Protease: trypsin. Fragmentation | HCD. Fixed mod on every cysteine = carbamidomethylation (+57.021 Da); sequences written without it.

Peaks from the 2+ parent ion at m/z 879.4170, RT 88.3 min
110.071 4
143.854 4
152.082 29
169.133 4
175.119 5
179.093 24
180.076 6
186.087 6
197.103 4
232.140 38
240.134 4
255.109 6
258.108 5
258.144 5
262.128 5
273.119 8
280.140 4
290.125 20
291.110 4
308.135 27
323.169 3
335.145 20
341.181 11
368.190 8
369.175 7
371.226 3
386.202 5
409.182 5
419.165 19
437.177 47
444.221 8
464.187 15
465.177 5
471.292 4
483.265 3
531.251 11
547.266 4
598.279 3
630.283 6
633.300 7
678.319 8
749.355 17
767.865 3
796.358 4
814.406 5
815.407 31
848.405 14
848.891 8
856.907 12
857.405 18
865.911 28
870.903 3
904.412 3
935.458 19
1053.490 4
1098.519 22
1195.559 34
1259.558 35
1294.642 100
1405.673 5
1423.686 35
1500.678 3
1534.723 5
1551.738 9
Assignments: y1 175.12 | y4 547.27 | y7 904.41 | y10 1259.56 | y10++ 630.28 | b2 186.09 | b3 273.12 | b4 386.20 | y4-CH4SO 483.27 | y10-CH4SO 1195.56 | y10-CH4SO++ 598.28 | b3-H2O 255.11 | b4-H2O 368.19 | b4-NH3 369.18 | p-NH3++ 870.90
Peptide: QGSLLPEELEDQM[Oxidation]PR (confidence 0.90)
PTMs: oxidation on M13 | Chemical formula: C73H120N20O28S | Calculated monoisotopic mass: 1756.8302 Da | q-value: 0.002 | Order taken from the database: Q1-G2, P6-E8, L9-D11, Q12-P14